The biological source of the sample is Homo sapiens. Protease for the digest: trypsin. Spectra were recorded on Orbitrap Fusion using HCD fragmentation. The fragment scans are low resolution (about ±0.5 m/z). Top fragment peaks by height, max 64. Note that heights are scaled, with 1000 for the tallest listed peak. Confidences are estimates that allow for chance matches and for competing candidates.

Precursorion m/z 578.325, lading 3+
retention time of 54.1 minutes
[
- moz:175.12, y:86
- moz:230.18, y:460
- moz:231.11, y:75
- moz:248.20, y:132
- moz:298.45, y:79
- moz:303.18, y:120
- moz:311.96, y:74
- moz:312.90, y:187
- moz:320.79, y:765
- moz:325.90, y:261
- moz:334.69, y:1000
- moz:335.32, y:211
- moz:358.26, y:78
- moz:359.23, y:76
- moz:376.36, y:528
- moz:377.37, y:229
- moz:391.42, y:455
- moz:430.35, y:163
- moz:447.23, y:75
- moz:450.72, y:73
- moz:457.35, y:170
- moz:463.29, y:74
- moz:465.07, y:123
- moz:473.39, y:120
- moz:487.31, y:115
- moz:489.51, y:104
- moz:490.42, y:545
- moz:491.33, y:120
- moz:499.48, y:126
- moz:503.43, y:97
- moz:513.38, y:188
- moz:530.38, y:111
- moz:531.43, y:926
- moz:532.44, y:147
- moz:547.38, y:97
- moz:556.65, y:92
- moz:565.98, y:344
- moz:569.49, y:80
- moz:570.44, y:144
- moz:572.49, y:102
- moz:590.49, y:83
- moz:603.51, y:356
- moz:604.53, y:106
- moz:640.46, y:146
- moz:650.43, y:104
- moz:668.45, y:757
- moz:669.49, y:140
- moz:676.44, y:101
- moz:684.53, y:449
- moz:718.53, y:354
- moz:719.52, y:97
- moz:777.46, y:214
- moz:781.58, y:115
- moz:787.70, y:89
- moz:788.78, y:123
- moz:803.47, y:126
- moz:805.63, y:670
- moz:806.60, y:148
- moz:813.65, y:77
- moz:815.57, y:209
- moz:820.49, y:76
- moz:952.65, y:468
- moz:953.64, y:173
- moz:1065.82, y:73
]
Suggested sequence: [+229.1629]-EATHLFSDLNK[+229.1629], 99%
Mods: a TMT 6/10/11-plex tag on the N-terminus and a TMT 6/10/11-plex tag on K11
Chemical formula: C72[13C]8H127N17[15N]2O23
Calculated mass: 1731.9561 Da
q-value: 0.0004
Source protein: DNA topoisomerase 2-binding protein 1 (TOPBP1, Q92547)
Protein positions: 1433-1443
Interpreted peaks: {"b4++": 334.69, "y1-H2O": 358.26, "y1": 376.36, "b5++": 391.42, "b2": 430.35, "b6++": 465.07, "y2-NH3": 473.39, "y2": 490.42, "y2 M+1": 491.33, "b7-H2O++": 499.48, "a3": 503.43, "b3-H2O": 513.38, "b3": 531.43, "b3 M+1": 532.44, "b8++": 565.98, "prec-H2O+++": 572.49, "y3": 603.51, "y3 M+1": 604.53, "a4": 640.46, "b4-H2O": 650.43, "b4": 668.45, "b4 M+1": 669.49, "y4": 718.53, "y4 M+1": 719.52, "b5": 781.58, "y5": 805.63, "y5 M+1": 806.60, "y6": 952.65, "y6 M+1": 953.64, "y7": 1065.82}